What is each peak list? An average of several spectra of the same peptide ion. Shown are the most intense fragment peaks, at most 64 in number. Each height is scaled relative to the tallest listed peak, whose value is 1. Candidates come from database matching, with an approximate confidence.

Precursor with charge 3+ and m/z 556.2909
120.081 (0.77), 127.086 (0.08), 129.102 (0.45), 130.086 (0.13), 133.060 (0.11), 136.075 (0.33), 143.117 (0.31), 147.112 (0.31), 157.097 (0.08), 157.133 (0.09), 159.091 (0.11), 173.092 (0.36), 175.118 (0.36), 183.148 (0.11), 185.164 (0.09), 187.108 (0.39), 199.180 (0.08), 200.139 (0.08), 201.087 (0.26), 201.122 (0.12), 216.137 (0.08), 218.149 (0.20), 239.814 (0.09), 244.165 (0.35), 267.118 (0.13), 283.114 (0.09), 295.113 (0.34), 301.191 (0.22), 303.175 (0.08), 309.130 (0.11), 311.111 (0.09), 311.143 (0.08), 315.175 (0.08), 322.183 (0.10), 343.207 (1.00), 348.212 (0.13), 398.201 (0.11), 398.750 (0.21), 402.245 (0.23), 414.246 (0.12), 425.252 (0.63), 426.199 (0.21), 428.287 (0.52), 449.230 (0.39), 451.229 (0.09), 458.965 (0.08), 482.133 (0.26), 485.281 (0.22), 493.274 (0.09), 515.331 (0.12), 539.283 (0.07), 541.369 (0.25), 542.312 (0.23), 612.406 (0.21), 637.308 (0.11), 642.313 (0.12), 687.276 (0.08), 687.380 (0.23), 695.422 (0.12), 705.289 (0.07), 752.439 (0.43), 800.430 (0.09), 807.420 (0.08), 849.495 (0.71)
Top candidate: GM[+15.9949]NTEGVLPGPLNVPR [0.90]
Mods: oxidation on M2
Monoisotopic mass: 1665.8508 Da
Explained intensity: 20%
From protein: L-serine dehydratase TdcG (tdcG, P42630)
Fragment ions: 849.50: y8, 425.25: y8++, 752.44: y7, 175.12: y1, 485.28: y4, 348.21: y6++, 695.42: y6, 687.28: b7-H2O, 705.29: b7

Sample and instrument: Species: Escherichia coli. Fragmentation: HCD.